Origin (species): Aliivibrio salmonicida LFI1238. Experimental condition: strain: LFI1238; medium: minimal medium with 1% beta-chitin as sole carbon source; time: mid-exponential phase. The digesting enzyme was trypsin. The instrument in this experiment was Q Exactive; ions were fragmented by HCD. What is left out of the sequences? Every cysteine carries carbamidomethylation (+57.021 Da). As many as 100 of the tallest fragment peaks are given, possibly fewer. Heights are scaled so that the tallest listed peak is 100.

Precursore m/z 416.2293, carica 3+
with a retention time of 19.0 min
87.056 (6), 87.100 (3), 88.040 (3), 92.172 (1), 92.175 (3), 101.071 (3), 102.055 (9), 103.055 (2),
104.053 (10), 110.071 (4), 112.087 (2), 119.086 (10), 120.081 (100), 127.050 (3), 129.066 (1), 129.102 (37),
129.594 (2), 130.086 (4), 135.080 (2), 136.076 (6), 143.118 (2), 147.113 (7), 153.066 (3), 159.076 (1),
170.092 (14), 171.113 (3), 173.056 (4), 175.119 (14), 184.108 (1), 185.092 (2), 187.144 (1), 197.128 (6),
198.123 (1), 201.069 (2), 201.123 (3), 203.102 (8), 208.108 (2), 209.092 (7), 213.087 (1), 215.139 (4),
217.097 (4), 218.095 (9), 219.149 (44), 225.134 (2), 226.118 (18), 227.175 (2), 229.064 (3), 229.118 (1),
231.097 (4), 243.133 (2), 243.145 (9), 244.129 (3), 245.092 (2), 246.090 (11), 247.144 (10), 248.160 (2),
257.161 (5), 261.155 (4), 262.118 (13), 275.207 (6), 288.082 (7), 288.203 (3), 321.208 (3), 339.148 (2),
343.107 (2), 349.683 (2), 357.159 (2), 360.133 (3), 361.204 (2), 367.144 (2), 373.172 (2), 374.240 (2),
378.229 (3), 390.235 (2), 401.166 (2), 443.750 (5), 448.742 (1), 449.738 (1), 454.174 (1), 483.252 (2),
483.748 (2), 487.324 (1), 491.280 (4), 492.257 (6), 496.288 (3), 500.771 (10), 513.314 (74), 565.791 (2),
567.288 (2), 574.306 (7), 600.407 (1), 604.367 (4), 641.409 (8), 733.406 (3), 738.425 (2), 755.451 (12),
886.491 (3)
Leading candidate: VFNMNKPGALR (prob. 99%)
Molecular formula: C55H91N17O14S; Backbone bonds with an ion: 8 of 10; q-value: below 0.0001; Species: Aliivibrio salmonicida; Observed mass: 1245.666 Da; Order not shown by the fragments: P7-A9
Peak assignments: 175.12 [y1] | 288.20 [y2] | 513.31 [y5] | 257.16 [y5++] | 641.41 [y6] | 321.21 [y6++] | 755.45 [y7] | 378.23 [y7++] | 886.49 [y8] | 443.75 [y8++] | 500.77 [y9++] | 574.31 [y10++] | 247.14 [b2] | 496.29 [y5-NH3] | 738.43 [y7-NH3] | 492.26 [y9-NH3++] | 565.79 [y10-NH3++] | 219.15 [a2] | 101.07 [int. GA-CO] | 129.07 [int. GA] | 218.10 [int. NM-CO] | 226.12 [int. PGA] | 243.15 [int. NK] | 246.09 [int. NM] | 262.12 [int. FN] | 360.13 [int. NMN] | 87.06 [N immonium] | 104.05 [M immonium] | 112.09 [R-NH3 immonium] | 120.08 [F immonium]